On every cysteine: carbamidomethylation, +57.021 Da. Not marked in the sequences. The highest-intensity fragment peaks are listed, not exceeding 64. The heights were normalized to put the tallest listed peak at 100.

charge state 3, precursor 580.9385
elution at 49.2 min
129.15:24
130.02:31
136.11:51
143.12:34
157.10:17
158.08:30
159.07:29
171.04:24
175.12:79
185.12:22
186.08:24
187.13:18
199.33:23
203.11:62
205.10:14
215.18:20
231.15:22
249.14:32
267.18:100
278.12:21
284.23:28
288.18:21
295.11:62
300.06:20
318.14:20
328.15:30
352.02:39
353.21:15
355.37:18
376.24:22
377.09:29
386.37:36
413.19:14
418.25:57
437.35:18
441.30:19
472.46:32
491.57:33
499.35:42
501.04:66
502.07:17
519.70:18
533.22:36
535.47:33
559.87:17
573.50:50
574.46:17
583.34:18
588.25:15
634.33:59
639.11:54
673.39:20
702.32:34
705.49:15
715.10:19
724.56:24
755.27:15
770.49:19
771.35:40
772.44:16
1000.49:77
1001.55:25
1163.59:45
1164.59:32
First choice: M(+15.99)FGLIYGGDHTDTAAR 0.99
Mods: oxidation on M1
Chemical formula: C75H113N21O25S
Precursor error: -0.0 ppm
Share of listed intensity explained: 46%
Bonds covered: 11 of 15
Source protein: PgPepO oligopeptidase Metallo peptidase MEROPS family M13 (MSMEI_0227, I7FCS2)
Location: 192-207
Protein's organism: Mycolicibacterium smegmatis
Neutral mass: 1739.794 Da
Order not fixed by the main ion series: M1-F2, G8-D9, T13-A15
Fragment assignments:
y1 175.12
y4 418.25
y5 533.22
y6 634.33
y7 771.35
y7^2 386.37
y9^2 472.46
y10 1000.49
y10^2 501.04
y11 1163.59
y12^2 639.11
b2 295.11
b3 352.02
y1-H2O 157.10
a2 or y5^2 267.18
imm Y 136.11
y7+i 772.44
y10+i 1001.55
y11+i 1164.59

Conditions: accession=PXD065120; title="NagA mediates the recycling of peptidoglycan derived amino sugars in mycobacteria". The sample was taken from Mycolicibacterium smegmatis. Digestion of the proteins employed trypsin. These spectra were measured on Orbitrap Fusion. The fragment scans are low resolution (about ±0.5 m/z).